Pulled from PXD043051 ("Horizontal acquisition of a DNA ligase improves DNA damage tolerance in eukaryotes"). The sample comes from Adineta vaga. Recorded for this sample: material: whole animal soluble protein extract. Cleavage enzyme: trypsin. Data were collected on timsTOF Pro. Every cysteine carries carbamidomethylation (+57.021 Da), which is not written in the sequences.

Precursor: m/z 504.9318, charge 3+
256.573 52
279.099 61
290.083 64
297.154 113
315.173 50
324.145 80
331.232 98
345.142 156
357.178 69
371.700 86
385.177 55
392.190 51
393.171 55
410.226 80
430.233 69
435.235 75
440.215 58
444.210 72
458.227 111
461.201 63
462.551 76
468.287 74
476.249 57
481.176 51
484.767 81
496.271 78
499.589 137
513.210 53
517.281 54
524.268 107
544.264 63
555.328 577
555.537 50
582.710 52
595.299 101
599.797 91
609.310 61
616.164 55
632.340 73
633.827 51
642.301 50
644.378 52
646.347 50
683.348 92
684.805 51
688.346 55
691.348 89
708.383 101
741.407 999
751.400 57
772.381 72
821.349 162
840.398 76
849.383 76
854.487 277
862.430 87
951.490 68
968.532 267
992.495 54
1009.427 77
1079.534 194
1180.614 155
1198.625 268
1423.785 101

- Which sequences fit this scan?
  * NTVTENLWSHLAK, 99%

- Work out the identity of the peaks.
  b3-H2O 297.154
y3 331.232
internal-TEN 345.142
internal-ENL 357.178
internal-VTEN 444.210
internal-TENL 458.227
y4 468.287
y8-NH3^2 476.249
y8^2 484.767
y5 555.328
y12-NH3^2 691.348
y6 741.407
b7 772.381
y7 854.487
y8-NH3 951.490
y8 968.532
y10-H2O 1180.614
y10 1198.625

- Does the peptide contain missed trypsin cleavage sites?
  Missed sites: 0.

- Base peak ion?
  Identity of m/z 741.407: y6 - the last 6 residues (WSHLAK), charge 1+.

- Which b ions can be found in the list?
  b7.

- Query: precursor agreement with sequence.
  Calculated m/z 504.9317 implies an error of +0.2 ppm.